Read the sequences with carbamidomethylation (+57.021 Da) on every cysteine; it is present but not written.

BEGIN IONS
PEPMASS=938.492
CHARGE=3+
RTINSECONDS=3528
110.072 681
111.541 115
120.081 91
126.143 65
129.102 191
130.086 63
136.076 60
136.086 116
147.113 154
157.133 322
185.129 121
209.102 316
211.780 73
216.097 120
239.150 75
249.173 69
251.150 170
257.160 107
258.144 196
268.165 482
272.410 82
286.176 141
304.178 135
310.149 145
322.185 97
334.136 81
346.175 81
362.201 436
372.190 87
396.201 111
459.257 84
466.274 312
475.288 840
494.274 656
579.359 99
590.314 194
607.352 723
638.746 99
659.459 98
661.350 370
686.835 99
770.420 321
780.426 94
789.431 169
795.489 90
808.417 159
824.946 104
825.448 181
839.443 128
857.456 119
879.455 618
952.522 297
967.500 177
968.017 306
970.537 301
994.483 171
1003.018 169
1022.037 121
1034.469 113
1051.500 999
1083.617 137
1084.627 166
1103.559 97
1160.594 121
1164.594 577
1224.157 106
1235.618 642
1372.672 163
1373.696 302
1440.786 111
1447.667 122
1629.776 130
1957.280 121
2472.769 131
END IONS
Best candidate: ALTAHLYSLLQTQHALGDAFADLSQK as its M+1 isotope
Match probability: 90%
Could also be: n/a
Explained intensity: 85%
Neutral mass: 2812.454 Da (M+1 peak)
Order taken from the database: A1-L2, A4-H5, Q11-Q13, S24-Q25
Ion assignments: 110.072: immonium H, 120.081: immonium F, 129.102: y1-H2O, 130.086: y1-NH3, 136.076: immonium Y, 147.113: y1, 157.133: a2, 185.129: b2, 209.102: internal AH, 216.097: internal SQ, 251.150: internal HL, 257.160: y2-H2O, 258.144: y2-NH3, 268.165: b3-H2O, 286.176: b3, 304.178: b6++, 310.149: internal TAH, 322.185: internal AHL, 362.201: y3, 396.201: y7-NH3++, 466.274: a5, 475.288: y4, 494.274: b5, 579.359: a6, 590.314: y5, 607.352: b6, 661.350: y6, 686.835: y13++, 770.420: b7, 780.426: b14-H2O++, 789.431: b14++, 808.417: y7, 824.946: b15++, 825.448: b15++ M+1, 839.443: b8-H2O, 857.456: b8, 879.455: y8, 952.522: b9-H2O, 967.500: b18++, 970.537: b9, 994.483: y9, 1003.018: b19++, 1022.037: y19++, 1034.469: y10-NH3, 1051.500: y10, 1083.617: b10, 1084.627: b10 M+1, 1103.559: y20++, 1160.594: b22-H2O++, 1164.594: y11, 1235.618: y12, 1372.672: y13, 1440.786: b13

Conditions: The sample was obtained from Homo sapiens. Protease for the digest: trypsin. Method used for fragmentation: HCD.